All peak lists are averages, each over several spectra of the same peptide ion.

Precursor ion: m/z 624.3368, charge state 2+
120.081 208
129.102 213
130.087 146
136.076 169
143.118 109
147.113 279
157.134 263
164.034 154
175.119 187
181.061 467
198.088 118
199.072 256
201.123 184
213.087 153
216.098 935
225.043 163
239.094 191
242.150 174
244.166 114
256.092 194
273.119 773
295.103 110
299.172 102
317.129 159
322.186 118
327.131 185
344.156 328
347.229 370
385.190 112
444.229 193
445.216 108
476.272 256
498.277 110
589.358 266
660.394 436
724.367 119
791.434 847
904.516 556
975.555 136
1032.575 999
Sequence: SQGAIMALESIK
Confidence: 99%
Theoretical neutral mass: 1246.6591 Da; Share of listed intensity explained: 72%; Residues the ladder does not order: S1-Q2, S10-I11
Peak labels:
120.081 208 n/a
129.102 213 y1-H2O
130.087 146 y1-NH3
136.076 169 n/a
143.118 109 n/a
147.113 279 y1
157.134 263 n/a
164.034 154 n/a
175.119 187 n/a
181.061 467 n/a
198.088 118 b2-H2O
199.072 256 b2-NH3
201.123 184 internal SI
213.087 153 n/a
216.098 935 b2
225.043 163 n/a
239.094 191 n/a
242.150 174 internal GAI
244.166 114 n/a
256.092 194 b3-NH3
273.119 773 b3
295.103 110 n/a
299.172 102 n/a
317.129 159 n/a
322.186 118 y6-NH3++
327.131 185 b4-NH3
344.156 328 b4
347.229 370 y3
385.190 112 n/a
444.229 193 n/a
445.216 108 internal MALE
476.272 256 y4
498.277 110 n/a
589.358 266 y5
660.394 436 y6
724.367 119 n/a
791.434 847 y7
904.516 556 y8
975.555 136 y9
1032.575 999 y10

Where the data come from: In terms of species, the sample is from Escherichia coli. The technique used to fragment the peptides was HCD.